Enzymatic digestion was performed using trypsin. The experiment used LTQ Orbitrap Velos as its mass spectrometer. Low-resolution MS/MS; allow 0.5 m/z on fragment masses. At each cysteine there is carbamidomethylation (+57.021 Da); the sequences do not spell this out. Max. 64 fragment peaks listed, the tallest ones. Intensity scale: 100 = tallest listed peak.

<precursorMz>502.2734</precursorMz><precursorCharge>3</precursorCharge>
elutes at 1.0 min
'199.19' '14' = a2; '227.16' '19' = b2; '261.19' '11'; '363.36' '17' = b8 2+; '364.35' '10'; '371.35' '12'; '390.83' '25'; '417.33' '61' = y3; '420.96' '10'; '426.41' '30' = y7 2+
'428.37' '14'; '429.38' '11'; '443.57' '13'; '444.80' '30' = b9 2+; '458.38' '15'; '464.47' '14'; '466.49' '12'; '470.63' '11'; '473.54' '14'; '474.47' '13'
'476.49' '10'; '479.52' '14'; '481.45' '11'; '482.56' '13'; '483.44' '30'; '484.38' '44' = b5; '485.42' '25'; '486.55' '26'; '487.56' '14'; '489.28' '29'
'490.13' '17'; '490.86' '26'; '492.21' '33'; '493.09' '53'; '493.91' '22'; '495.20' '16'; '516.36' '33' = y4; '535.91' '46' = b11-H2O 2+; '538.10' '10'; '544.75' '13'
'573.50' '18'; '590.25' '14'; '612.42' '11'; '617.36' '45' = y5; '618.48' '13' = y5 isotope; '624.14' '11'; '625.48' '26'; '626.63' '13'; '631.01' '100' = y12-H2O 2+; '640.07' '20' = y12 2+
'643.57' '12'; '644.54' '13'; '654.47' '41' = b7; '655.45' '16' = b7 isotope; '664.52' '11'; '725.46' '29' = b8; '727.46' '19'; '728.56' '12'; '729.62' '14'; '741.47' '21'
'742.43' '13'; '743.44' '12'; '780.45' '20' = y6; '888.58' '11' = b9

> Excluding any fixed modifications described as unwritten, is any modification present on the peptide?
No, nothing to report.

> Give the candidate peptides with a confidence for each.
LLDAAGIAYTVNQR, probability 99%

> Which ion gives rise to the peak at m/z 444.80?
m/z 444.80 = b9 2+; the first 9 residues (LLDAAGIAY), charge 2+.

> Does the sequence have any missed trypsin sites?
It has none.

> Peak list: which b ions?
b2, b5, b7, b8 and b9.